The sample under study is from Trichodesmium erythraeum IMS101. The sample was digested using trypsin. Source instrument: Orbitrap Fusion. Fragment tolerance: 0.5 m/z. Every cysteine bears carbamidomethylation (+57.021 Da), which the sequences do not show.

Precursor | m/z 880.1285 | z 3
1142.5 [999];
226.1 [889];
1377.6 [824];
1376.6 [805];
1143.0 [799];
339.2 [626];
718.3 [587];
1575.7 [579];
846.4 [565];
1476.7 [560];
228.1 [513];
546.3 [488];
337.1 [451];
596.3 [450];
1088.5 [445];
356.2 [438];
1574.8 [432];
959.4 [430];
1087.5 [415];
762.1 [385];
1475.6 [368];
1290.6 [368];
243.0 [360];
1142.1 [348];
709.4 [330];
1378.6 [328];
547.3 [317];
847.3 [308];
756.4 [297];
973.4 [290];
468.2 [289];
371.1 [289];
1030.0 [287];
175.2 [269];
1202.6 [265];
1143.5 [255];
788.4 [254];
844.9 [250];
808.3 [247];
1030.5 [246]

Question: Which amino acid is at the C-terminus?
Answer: The residue is arginine (R).

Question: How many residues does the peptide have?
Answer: The peptide is 23 residues long.

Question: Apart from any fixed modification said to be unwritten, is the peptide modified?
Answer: No.

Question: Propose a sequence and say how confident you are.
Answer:
- INQPQIEQIVVSSDKLQGDELER (confidence 0.99)

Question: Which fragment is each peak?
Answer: 175.2 (y1), 228.1 (b2), 356.2 (b3), 546.3 (y4), 718.3 (y6), 788.4 (y14^2+), 844.9 (y15^2+), 846.4 (y7), 847.3 (y7 iso1), 959.4 (y8), 973.4 (y17^2+), 1030.0 (y18^2+), 1087.5 (y9), 1142.5 (y20^2+), 1202.6 (y10), 1376.6 (y12), 1377.6 (y12 iso1), 1475.6 (y13), 1574.8 (y14)

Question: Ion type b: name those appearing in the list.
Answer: b2 and b3.

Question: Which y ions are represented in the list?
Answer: y1, y4, y6, y7, y8, y9, y10, y12, y13, y14, y15, y17, y18 and y20.

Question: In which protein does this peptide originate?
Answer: glutamate synthase (ferredoxin) (Tery_0466, Q119A1), residues 144 to 166.